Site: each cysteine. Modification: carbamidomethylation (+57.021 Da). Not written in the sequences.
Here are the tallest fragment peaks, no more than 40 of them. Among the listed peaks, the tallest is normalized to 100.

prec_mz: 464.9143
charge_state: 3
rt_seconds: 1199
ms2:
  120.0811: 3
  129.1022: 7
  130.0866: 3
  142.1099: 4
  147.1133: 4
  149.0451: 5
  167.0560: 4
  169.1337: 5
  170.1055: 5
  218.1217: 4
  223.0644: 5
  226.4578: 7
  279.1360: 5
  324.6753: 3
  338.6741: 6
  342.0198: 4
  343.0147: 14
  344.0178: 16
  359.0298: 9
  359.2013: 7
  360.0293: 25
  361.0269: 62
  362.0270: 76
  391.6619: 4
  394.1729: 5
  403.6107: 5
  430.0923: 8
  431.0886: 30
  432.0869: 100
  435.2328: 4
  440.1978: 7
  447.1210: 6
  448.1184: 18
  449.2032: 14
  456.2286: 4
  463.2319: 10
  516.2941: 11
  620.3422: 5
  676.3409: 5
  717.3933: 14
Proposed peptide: PVEHVNPPQTFK (0.75)
Matched peaks:
* 120.0811 = immonium F
* 129.1022 = y1-H2O
* 130.0866 = y1-NH3
* 147.1133 = y1
* 169.1337 = a2
* 338.6741 = b6²⁺
* 359.2013 = y6²⁺
* 463.2319 = b4
* 620.3422 = y5
* 676.3409 = b6
* 717.3933 = y6

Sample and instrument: Sample conditions: organism: Mycobacterium smegmatis; material: cell lysate immunoprecipitate; treatment: anti-FLAG pull-down; time: 12 h growth. The enzyme used for digestion was trypsin. Run on orbitrap, fragmented with HCD.